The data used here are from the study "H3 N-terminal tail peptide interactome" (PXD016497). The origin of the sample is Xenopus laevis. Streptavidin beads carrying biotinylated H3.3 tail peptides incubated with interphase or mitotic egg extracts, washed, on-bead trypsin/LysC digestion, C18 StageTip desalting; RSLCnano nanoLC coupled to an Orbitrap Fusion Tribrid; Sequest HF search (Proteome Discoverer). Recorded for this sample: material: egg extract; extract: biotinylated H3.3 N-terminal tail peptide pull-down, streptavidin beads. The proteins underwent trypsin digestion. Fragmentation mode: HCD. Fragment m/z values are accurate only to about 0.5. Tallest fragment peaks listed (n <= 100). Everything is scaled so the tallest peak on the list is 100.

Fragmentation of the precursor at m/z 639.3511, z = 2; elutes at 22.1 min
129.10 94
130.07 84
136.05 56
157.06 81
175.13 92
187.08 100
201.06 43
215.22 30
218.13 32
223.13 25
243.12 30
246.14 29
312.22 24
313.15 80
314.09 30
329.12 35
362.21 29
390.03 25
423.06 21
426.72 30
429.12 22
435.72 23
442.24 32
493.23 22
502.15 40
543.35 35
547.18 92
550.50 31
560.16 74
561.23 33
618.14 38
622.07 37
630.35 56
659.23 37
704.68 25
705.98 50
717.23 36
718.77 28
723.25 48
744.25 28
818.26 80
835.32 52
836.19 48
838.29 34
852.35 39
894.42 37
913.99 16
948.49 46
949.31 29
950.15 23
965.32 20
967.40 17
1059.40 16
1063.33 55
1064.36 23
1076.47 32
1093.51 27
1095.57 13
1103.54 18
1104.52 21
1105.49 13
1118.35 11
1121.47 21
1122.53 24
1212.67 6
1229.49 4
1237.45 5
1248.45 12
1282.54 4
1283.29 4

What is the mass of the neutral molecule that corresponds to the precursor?
1276.688 Da, the result of (m/z minus 1.00728) times 2.

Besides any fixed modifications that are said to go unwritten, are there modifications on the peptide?
No, none.

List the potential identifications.
AIQLEYTGARR
Posterior probability: 99%

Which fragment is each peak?
- imm Y, 136.05
- a_2 or y_1-H2O, 157.06
- y_1, 175.13
- b_3, 313.15
- y_6²⁺, 362.21
- y_7²⁺, 426.72
- y_9²⁺, 547.18
- y_5, 560.16
- y_5 iso1, 561.23
- precursor-H2O²⁺, 630.35
- y_6, 723.25
- y_7, 852.35
- y_8, 965.32
- y_9, 1093.51
- b_10, 1103.54

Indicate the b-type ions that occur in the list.
b3 and b10.

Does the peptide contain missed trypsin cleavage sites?
Yes, 1: after R10.